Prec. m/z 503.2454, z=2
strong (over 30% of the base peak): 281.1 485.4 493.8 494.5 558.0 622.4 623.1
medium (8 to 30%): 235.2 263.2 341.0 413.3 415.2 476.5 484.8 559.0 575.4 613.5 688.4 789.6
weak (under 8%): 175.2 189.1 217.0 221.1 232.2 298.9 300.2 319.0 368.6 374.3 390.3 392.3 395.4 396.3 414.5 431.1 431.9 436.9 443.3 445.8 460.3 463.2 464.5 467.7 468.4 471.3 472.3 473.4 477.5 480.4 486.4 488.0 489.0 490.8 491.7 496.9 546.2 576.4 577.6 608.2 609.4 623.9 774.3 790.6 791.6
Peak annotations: 175.2 -> y1 +R | 232.2 -> y2 +G | 460.3 -> y4 +DL | 575.4 -> y5 +D | 688.4 -> y6 +L | 789.6 -> y7 +T | 546.2 -> b5 | 774.3 -> b7 +DL | 300.2 -> b3-H2O | 413.3 -> b4-H2O | 189.1 -> a2 | 494.5 -> prec-H2O++ | 576.4 -> y5 isotope | 790.6 -> y7 isotope
ID: DTTLDDLGR, probability 0.99
Mass error: -1.2 ppm
Intensity explained: 20%
Taxon: Butyrivibrio fibrisolvens
Measured neutral mass: 1004.476 Da
Order taken from the database: D1-T2, D6-L7

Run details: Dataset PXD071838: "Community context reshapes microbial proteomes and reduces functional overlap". For digestion, trypsin was used. Fragmentation = CID. Low-resolution MS/MS; allow 0.5 m/z on fragment masses.